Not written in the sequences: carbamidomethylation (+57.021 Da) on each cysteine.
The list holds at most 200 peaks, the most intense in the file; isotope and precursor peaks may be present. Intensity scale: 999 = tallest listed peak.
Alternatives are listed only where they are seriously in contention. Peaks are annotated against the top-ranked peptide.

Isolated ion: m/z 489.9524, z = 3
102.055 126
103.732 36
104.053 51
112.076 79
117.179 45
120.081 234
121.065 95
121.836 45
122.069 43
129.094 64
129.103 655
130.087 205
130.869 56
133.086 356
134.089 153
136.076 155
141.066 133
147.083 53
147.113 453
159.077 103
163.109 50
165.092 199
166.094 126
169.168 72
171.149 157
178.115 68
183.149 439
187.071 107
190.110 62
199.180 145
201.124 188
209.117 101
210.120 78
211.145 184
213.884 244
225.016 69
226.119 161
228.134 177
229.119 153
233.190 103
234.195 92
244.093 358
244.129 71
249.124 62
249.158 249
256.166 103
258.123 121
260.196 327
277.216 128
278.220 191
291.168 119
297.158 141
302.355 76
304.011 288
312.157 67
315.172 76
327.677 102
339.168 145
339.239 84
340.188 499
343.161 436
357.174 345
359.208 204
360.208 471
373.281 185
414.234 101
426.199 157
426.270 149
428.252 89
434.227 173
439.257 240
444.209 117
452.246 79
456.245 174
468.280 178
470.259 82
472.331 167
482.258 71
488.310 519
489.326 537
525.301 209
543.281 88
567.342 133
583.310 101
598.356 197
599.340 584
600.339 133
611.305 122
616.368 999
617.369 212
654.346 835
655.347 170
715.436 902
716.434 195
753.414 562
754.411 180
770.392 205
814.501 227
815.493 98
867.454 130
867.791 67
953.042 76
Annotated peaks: 147.113 y1 | 260.196 y2 | 373.281 y3 | 488.310 y4 | 616.368 y5 | 715.436 y6 | 814.501 y7 | 187.071 b2 | 525.301 b5 | 654.346 b6 | 327.677 b6 2+ | 753.414 b7 | 129.103 y1-H2O | 130.087 y1-NH3 | 598.356 y5-H2O | 599.340 y5-NH3 | 297.158 b3-H2O | 482.258 b9-NH3 2+ | 159.077 a2 | 339.239 internal-KPI | 340.188 internal-PIE | 343.161 internal-VQD | 439.257 internal-PIEV | 456.245 internal-EVVQ | 468.280 internal-KPIE | 470.259 internal-QDIL | 102.055 E immonium | 600.339 y5-NH3 13C | 617.369 y5 13C | 655.347 b6 13C | 716.434 y6 13C | 754.411 b7 13C
Interpretation: ADKPIEVVQDILK
Confidence: 0.99
PTMs: none | Formula: C66H114N16O21 | Mass error: +0.6 ppm | Intensity explained: 50% | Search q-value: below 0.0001 | Protein: Orotidine 5'-phosphate decarboxylase (pyrF, A0AAI8MMK8) | Position in protein: 217-229 | Residues the ladder does not order: A1-D2, K3-I5

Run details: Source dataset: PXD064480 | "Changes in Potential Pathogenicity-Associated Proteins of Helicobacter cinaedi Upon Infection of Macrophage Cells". Sample from Helicobacter cinaedi CCUG 18818 = ATCC BAA-847. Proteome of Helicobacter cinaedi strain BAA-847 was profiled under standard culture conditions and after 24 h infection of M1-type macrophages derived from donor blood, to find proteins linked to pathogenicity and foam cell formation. Sample conditions: strain: ATCC BAA-847. Digestion protease: trypsin. The peptides were measured on Q Exactive HF.